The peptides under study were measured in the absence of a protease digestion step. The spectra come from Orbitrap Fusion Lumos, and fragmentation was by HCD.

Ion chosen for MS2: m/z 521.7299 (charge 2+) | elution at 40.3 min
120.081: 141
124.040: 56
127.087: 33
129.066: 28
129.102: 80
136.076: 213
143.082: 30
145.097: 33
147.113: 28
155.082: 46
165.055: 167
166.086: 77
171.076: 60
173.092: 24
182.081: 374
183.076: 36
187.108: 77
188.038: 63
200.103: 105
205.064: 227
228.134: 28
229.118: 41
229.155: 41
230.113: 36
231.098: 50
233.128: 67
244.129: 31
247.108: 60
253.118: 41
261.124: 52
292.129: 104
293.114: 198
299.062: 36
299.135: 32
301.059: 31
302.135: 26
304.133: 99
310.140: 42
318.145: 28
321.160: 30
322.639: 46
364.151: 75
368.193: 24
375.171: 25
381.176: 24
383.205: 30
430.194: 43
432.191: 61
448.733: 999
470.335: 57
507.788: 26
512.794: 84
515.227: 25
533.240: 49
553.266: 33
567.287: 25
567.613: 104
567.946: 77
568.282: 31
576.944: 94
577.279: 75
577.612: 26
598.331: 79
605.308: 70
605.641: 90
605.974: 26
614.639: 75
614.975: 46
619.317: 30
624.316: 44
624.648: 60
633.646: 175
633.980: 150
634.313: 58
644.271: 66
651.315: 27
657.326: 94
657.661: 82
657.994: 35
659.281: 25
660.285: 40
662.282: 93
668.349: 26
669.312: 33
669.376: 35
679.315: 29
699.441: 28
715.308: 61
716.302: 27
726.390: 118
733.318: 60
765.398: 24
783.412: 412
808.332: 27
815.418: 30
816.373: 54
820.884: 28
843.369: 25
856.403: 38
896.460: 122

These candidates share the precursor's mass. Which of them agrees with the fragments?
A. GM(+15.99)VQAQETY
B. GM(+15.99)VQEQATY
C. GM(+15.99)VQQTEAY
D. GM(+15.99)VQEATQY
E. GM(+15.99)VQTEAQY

Best fit: E

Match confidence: near certain
Peak annotations:
y1: 182.081
b2: 205.064
immonium Y: 136.076
y2-17: 293.114
y2-18: 292.129
b3: 304.133
b6: 662.282
y3-17: 364.151
b6-18: 644.271
b4: 432.191
b7-18: 715.308
b7: 733.318
b5: 533.240
internal QTEA: 430.194
y2: 310.140
internal TEA: 302.135
b5-18: 515.227
internal M(+15.99)VQ: 375.171
b8-18: 843.369
b4-64: 368.193
y3: 381.176